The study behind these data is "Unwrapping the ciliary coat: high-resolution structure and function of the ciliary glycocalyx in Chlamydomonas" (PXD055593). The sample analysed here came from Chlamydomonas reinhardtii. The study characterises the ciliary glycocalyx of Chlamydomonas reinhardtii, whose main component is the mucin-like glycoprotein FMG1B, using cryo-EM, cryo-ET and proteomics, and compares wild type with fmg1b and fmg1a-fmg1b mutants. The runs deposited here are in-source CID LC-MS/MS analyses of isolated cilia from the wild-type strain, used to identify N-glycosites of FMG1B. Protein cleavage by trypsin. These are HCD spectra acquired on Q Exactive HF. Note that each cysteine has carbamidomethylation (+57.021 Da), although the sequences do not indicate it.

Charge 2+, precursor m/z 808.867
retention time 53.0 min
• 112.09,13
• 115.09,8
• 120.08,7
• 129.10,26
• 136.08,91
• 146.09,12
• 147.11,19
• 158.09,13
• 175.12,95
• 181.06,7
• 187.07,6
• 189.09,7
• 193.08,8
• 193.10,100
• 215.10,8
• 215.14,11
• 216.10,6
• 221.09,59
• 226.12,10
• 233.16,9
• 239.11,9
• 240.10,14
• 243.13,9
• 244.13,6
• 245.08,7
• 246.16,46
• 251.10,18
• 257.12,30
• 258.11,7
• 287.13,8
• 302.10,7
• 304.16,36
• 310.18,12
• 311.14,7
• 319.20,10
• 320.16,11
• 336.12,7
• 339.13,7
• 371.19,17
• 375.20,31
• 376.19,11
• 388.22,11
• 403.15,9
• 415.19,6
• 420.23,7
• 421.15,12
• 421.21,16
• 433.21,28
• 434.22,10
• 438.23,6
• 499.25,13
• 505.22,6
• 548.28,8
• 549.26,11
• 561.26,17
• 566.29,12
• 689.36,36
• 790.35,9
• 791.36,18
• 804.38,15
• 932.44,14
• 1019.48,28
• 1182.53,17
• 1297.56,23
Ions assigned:
175.12: y1+ +R
246.16: y2+ +A
375.20: y3+ +E
561.26: y5+ +AD
689.36: y6+ +K
804.38: y7+ +D
932.44: y8+ +Q
1019.48: y9+ +S
1182.53: y10+ +Y
1297.56: y11+ +D
221.09: b2+ +GY
320.16: b3+ +V
158.09: y1-NH3+
193.10: a2+
187.07: internal AD
215.10: internal VD
216.10: internal SQ
245.08: internal DE
251.10: internal YS
112.09: imm(R-NH3)
136.08: imm(Y)
Assignment: GYVDYSQDKADEAR
Match confidence: confident
PTMs: none | Molecular formula: C68H101N19O27 | Calculated mass: 1615.7114 Da | Precursor neutral mass: 1615.719 Da